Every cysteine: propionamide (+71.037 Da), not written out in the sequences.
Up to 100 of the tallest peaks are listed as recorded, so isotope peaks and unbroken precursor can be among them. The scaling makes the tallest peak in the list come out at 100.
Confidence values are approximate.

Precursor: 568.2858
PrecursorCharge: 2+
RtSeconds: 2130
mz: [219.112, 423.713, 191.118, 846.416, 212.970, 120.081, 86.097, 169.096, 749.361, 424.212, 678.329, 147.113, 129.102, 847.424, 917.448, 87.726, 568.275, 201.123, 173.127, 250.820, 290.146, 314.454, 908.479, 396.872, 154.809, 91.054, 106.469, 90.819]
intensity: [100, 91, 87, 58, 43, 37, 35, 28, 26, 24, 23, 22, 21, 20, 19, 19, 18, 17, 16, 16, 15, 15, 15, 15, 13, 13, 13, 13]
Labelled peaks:
147.113: y1 +K
678.329: y6
749.361: y7 +A
846.416: y8 +P
423.713: y8^2+
917.448: y9 +A
219.112: b2 +AF
290.146: b3 +A
129.102: y1-H2O
191.118: a2
169.096: internal AP
173.127: internal VT-CO
201.123: internal VT
120.081: imm F
424.212: y8^2+ iso1
847.424: y8 iso1
Top candidate: AFAPADVTSEK (very high)
PTMs: none
Formula: C50H78N12O18
Error: +1.2 ppm
Explained intensity: 73%
Cleavages seen: 5 of 10
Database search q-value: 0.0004
From protein: 3-hydroxyacyl-CoA dehydrogenase type-2 (HSD17B10, O02691)
Protein's organism: Bos taurus
Termini: one end was not made by the enzyme
Order not fixed by the main ion series: A1-F2, D6-E10

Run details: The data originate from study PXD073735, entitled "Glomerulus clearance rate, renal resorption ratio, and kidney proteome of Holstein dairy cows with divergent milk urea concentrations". Derived from Bos taurus. Sample conditions: strain: German Holstein; material: kidney cortex and medulla; medium: total mixed ration, 15% crude protein. Protein digestion was performed with trypsin. The instrument in this experiment was Q Exactive HF.